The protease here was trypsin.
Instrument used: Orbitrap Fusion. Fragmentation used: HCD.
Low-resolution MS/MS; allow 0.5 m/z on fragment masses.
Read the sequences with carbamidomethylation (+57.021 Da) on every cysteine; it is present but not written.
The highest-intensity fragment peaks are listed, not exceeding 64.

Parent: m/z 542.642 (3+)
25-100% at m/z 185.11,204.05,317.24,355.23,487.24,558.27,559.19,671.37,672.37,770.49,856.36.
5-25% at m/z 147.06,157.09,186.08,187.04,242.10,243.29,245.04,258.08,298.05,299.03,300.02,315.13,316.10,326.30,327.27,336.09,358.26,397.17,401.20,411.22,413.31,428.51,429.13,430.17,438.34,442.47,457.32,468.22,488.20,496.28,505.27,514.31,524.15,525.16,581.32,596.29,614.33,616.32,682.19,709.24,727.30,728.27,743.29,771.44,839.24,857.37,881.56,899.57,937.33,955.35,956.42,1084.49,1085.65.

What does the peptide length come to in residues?
16 residues in total.

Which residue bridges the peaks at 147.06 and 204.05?
Spacing 56.99 -> glycine (G), residue mass 57.02.

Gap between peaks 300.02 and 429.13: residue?
Measured gap 129.11 versus residue mass 129.04: a match to glutamate (E).

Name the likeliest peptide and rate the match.
- LADELGQEVIAGLIGK (confidence 99%)

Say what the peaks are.
147.06 y1
204.05 y2
317.24 y3
487.24 y5
558.27 y6
671.37 y7
336.09 y7++
770.49 y8
899.57 y9
514.31 y10++
1084.49 y11
185.11 b2
300.02 b3
429.13 b4
727.30 b7
856.36 b8
428.51 b8++
955.35 b9
413.31 y4-NH3
881.56 y9-H2O
505.27 y10-H2O++
411.22 b4-H2O
524.15 b5-H2O
581.32 b6-H2O
709.24 b7-H2O
937.33 b9-H2O
157.09 a2
401.20 a4
488.20 y5 13C
559.19 y6 13C
672.37 y7 13C
728.27 b7 13C
771.44 y8 13C
857.37 b8 13C
956.42 b9 13C

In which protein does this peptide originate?
Electron transfer flavoprotein FAD-binding domain protein (etfA, D6GPW9), residues 24 to 39.

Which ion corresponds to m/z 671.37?
The ion y7 accounts for m/z 671.37: the last 7 residues (IAGLIGK), charge 1+.